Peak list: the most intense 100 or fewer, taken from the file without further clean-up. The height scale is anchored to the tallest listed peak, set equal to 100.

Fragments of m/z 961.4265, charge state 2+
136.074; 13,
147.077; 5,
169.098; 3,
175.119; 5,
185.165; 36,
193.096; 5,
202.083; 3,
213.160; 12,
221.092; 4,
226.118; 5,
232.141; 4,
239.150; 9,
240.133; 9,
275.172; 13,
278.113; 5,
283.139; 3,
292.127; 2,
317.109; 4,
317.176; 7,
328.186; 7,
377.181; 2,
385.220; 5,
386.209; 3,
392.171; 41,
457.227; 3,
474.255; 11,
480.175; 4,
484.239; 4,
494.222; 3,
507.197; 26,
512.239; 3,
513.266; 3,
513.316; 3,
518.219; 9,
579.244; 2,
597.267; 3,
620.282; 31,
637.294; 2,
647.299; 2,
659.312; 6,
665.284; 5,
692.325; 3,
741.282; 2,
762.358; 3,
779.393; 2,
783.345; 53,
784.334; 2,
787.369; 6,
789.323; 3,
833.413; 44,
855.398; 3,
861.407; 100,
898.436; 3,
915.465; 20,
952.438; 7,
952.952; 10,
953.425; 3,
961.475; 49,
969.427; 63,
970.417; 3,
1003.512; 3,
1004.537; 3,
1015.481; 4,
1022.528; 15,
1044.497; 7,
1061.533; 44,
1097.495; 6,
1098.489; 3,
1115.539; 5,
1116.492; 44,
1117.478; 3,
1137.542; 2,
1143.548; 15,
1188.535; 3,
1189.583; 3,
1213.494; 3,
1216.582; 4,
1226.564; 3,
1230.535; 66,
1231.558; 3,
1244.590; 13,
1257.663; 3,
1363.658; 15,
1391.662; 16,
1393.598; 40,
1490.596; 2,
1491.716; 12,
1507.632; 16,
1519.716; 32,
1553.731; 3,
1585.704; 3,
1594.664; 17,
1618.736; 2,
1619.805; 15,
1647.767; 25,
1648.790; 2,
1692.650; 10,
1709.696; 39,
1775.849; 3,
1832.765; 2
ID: VIDSNYNFWYLDC(+57.02)GR (confidence 99%)
Mods: carbamidomethylation on C13 | Formula: C87H120N22O26S | Backbone bonds with an ion: 13 of 14 | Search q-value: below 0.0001 | Protein match: Beta-hexosaminidase (SMACR_04610, A0A8S9A4X4) | Position in protein: 436-450 | Neutral mass: 1920.838 Da
Explained peaks: {"1230.535": "y9", "969.427": "y7", "783.345": "y6", "1116.492": "y8", "392.171": "y3", "1393.598": "y10", "1709.696": "y13", "185.165": "a2", "620.282": "y5", "507.197": "y4", "1594.664": "y12", "1507.632": "y11", "136.074": "imm(Y)", "213.160": "b2", "328.186": "b3", "175.119": "y1", "278.113": "internal NY", "232.141": "y2", "317.109": "internal DSN", "480.175": "internal DSNY", "202.083": "internal SN", "512.239": "b5-NH3", "789.323": "y12-NH3²⁺", "692.325": "b6"}

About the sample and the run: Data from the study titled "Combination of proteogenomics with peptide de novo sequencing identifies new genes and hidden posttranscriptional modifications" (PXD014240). Sampled organism(s): Sordaria macrospora. The sample: strain: R19027 (wild type); genotype: wild type; genome: PRJNA391581; material: mycelium; time: 7 days; medium: BMM liquid medium; method: trypsin digestion, pH 8. The peptides result from digestion with trypsin.